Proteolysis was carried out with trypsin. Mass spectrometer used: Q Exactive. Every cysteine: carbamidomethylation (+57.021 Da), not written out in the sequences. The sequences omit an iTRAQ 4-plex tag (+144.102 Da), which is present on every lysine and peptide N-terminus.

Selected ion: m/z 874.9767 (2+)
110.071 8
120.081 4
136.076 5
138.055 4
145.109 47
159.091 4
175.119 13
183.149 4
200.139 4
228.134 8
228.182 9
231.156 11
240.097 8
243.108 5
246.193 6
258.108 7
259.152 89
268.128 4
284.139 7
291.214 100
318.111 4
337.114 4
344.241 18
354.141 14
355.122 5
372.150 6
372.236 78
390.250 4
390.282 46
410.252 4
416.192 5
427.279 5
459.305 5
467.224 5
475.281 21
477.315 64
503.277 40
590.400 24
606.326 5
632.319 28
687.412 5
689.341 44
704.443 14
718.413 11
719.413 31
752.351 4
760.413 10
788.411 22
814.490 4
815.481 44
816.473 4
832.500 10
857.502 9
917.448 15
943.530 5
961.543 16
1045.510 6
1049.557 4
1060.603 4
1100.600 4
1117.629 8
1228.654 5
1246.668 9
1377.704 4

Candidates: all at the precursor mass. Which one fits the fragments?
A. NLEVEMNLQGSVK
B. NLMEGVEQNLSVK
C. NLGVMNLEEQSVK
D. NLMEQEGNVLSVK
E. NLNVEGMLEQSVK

Choice B, NLMEGVEQNLSVK. Number of matched b and y ions: 6 for A, 19 for B, 6 for C, 11 for D and 6 for E.

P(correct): 99%
What each peak is:
291.214: y1
390.282: y2
477.315: y3
590.400: y4
704.443: y5
832.500: y6
961.543: y7
1060.603: y8
1117.629: y9
1246.668: y10
1377.704: y11
259.152: b1
372.236: b2
503.277: b3
632.319: b4
689.341: b5
788.411: b6
917.448: b7
1045.510: b8
459.305: y3-H2O
687.412: y5-NH3
814.490: y6-H2O
815.481: y6-NH3
943.530: y7-H2O
1100.600: y9-NH3
1228.654: y10-H2O
231.156: a1
344.241: a2
475.281: a3
760.413: a6
200.139: int(NL-CO)
228.134: int(NL)
240.097: int(EQ-H2O)
243.108: int(QN)
258.108: int(EQ)
318.111: int(MEG)
354.141: int(EQN-H2O)
372.150: int(EQN)
145.109: whole tag